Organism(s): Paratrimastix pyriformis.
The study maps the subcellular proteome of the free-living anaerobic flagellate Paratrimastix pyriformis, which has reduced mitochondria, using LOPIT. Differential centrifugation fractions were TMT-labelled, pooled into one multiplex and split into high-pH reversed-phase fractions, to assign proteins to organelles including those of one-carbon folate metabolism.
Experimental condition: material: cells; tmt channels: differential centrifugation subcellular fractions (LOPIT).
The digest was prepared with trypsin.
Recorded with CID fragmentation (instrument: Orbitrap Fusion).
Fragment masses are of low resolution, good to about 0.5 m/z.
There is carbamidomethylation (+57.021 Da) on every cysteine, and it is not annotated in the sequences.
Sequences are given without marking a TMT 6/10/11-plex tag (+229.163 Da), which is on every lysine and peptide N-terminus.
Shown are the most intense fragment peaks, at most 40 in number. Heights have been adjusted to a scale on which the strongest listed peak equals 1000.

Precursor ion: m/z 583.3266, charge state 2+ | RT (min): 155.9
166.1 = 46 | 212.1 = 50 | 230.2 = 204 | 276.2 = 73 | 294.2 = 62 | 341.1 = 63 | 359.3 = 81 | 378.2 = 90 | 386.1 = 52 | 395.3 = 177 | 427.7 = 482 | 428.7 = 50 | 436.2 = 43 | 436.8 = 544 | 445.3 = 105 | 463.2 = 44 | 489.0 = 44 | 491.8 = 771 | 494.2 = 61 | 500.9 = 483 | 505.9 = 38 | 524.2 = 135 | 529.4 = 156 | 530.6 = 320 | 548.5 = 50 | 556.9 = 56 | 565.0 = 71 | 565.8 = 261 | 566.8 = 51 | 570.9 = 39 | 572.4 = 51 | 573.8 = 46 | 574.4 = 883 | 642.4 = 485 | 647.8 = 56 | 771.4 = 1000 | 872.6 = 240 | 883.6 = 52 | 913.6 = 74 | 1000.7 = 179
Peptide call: WLIETQF, 0.99
Molecular formula: C54[13C]4H85N10[15N]O14 | Theoretical neutral mass: 1164.6382 Da | Precursor mass error: +0.4 ppm | Cleavages seen: 5 of 6 | Species: Paratrimastix pyriformis | Observed mass: 1164.639 Da | Order not shown by the fragments: W1-L2
Explained peaks: 166.1 y1, 276.2 y2-H2O, 294.2 y2, 378.2 y3-NH3, 395.3 y3, 524.2 y4, 529.4 b2, 574.4 p-H2O²⁺, 642.4 b3, 771.4 b4, 872.6 b5, 1000.7 b6